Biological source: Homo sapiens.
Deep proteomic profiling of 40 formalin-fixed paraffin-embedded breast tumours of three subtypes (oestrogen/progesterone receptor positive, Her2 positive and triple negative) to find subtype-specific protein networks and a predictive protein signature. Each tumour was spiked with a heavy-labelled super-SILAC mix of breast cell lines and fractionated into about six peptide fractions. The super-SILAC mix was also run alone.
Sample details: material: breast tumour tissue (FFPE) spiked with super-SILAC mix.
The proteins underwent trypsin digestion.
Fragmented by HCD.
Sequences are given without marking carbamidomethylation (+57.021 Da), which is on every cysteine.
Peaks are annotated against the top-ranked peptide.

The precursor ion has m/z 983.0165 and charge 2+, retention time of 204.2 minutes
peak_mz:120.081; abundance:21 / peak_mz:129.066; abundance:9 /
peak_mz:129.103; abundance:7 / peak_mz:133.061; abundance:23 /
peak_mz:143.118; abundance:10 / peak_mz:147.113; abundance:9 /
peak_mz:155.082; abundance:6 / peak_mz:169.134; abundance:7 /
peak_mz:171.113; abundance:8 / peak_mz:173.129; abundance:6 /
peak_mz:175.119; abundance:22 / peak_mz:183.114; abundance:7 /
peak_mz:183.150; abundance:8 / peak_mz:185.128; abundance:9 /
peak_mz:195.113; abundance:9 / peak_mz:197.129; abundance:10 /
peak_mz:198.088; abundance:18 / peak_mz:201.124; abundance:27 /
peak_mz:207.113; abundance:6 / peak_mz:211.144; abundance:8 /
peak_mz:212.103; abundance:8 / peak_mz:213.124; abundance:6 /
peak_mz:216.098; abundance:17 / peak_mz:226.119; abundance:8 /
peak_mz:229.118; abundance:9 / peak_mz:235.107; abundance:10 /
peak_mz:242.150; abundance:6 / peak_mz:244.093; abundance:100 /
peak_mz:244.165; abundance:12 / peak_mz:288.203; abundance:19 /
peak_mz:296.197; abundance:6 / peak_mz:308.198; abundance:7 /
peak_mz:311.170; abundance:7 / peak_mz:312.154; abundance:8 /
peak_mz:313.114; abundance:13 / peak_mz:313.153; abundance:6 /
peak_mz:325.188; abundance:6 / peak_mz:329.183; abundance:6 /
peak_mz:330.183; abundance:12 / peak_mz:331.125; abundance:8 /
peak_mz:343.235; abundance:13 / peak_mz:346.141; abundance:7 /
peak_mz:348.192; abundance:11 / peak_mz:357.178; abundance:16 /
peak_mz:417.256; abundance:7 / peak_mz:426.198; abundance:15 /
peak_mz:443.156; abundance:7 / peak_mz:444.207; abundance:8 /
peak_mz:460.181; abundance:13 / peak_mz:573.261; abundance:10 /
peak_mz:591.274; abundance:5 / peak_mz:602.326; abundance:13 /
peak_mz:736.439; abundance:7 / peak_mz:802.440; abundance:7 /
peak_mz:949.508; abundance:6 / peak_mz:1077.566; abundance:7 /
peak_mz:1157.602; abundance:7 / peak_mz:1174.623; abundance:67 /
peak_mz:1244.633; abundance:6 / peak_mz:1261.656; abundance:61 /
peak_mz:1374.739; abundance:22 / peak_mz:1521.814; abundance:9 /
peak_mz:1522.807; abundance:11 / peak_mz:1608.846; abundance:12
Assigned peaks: {"244.093": "b2", "1174.623": "y11", "1261.656": "y12", "201.124": "IS internal", "175.119": "y1", "1374.739": "y13", "120.081": "Imm-F", "288.203": "y2", "216.098": "a2", "357.178": "b3", "426.198": "b4-H2O", "330.183": "ISF-H2O internal", "1608.846": "y15", "348.192": "ISF internal", "1522.807": "y14 iso1", "143.118": "GL-CO internal", "573.261": "b5-H2O", "235.107": "SF internal", "129.066": "GA internal", "1521.814": "y14", "226.119": "PGA internal", "444.207": "b4", "171.113": "GL internal", "1077.566": "y10", "183.114": "IS-H2O internal", "802.440": "y7", "1157.602": "y11-NH3", "207.113": "SF-CO internal", "242.150": "QI internal", "313.153": "SPGA internal", "949.508": "y8", "329.183": "a3", "155.082": "PG internal", "173.129": "IS-CO internal", "1244.633": "y12-NH3", "591.274": "b5"}
Match: N(+0.98)QISFISPGAFNGLTELR
Estimated probability: 50%
Next best: NQ(+0.98)ISFISPGAFNGLTELR - 50%
The peaks do not settle the modification site.
Source protein: Leucine-rich repeat-containing protein 15 (LRRC15, Q8TF66); Precursor neutral mass: 1964.018 Da